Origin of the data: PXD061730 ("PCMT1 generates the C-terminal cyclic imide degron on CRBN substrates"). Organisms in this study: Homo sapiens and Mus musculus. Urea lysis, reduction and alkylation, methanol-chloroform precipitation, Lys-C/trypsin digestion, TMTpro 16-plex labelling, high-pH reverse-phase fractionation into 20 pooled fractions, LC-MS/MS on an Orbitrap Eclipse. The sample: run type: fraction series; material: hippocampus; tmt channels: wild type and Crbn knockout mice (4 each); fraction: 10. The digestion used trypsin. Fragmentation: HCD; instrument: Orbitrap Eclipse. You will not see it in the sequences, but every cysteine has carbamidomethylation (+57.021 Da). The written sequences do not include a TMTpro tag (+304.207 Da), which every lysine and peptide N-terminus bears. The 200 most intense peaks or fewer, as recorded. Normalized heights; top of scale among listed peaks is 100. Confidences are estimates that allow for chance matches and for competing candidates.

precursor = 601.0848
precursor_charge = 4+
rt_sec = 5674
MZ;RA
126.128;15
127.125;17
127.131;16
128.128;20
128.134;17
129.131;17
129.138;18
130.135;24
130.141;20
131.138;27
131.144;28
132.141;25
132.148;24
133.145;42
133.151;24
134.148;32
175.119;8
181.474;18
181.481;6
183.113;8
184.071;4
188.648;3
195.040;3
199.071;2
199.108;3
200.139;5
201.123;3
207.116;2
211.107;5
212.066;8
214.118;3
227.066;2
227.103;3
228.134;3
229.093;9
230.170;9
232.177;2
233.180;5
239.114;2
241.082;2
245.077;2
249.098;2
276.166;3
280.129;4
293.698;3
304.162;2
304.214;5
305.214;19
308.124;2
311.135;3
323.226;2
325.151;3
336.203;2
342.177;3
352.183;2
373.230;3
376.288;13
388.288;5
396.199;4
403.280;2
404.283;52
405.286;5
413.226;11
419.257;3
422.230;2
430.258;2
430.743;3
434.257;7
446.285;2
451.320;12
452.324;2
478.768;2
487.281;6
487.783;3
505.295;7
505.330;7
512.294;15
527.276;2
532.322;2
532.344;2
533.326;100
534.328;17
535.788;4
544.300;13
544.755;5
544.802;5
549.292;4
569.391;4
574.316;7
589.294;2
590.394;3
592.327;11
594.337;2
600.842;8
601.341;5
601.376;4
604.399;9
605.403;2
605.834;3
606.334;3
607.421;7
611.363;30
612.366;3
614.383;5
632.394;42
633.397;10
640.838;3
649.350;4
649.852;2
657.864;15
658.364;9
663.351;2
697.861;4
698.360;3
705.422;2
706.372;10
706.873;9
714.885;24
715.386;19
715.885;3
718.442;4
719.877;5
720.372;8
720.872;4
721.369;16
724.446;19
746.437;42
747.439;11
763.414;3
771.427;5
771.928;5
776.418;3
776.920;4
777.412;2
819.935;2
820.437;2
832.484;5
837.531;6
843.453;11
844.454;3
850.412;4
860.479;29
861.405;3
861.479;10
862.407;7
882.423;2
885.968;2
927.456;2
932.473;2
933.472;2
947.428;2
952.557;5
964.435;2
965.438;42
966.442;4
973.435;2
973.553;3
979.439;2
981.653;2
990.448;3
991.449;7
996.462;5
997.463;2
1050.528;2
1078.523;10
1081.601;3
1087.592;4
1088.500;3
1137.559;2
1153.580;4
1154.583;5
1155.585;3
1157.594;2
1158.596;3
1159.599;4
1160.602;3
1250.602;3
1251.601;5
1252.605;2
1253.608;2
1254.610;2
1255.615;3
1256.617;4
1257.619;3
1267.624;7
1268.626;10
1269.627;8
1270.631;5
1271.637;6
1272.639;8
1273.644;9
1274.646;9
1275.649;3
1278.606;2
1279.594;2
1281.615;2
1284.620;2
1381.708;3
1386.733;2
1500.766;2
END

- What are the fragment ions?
    451.32 y_1 +K
  607.42 y_2 +R
  304.21 y_2++
  430.26 y_4++ +HD
  487.28 y_5++ +N
  544.30 y_6++ +N
  657.86 y_8++ +NL
  714.89 y_9++ +N
  771.43 y_10++ +L
  404.28 b_1 +V
  533.33 b_2 +E
  632.39 b_3 +V
  746.44 b_4 +N
  860.48 b_5 +N
  590.39 y_2-NH3
  705.42 y_3-NH3
  478.77 y_5-NH3++
  535.79 y_6-NH3++
  592.33 y_7-NH3++
  649.35 y_8-NH3++
  706.37 y_9-NH3++
  819.94 y_11-NH3++
  614.38 b_3-H2O
  843.45 b_5-NH3
  376.29 a_1
  505.33 a_2
  604.40 a_3
  718.44 a_4
  832.48 a_5
  200.14 internal-NL-CO
  214.12 internal-VN
  228.13 internal-NL
  229.09 internal-NN
  342.18 internal-NNL
  305.21 whole tag
  126.13 reporter
  127.13 reporter
  127.13 reporter
  128.13 reporter
  128.13 reporter
  129.13 reporter
  129.14 reporter
  130.14 reporter
  130.14 reporter
  131.14 reporter
  131.14 reporter
  132.14 reporter
  132.15 reporter
  133.15 reporter
  133.15 reporter
  134.15 reporter
  405.29 b_1 M+1
  452.32 y_1 M+1
  487.78 y_5++ M+1
  534.33 b_2 M+1
  544.80 y_6++ M+1
  605.40 a_3 M+1
  633.40 b_3 M+1
  649.85 y_8-NH3++ M+1
  658.36 y_8++ M+1
  706.87 y_9-NH3++ M+1
  715.39 y_9++ M+1
  715.89 y_9++ M+2
  747.44 b_4 M+1
  771.93 y_10++ M+1
  820.44 y_11-NH3++ M+1
  844.45 b_5-NH3 M+1
  861.48 b_5 M+1

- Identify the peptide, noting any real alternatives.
  VEVNNLNNLNNHDRK
Estimated confidence: high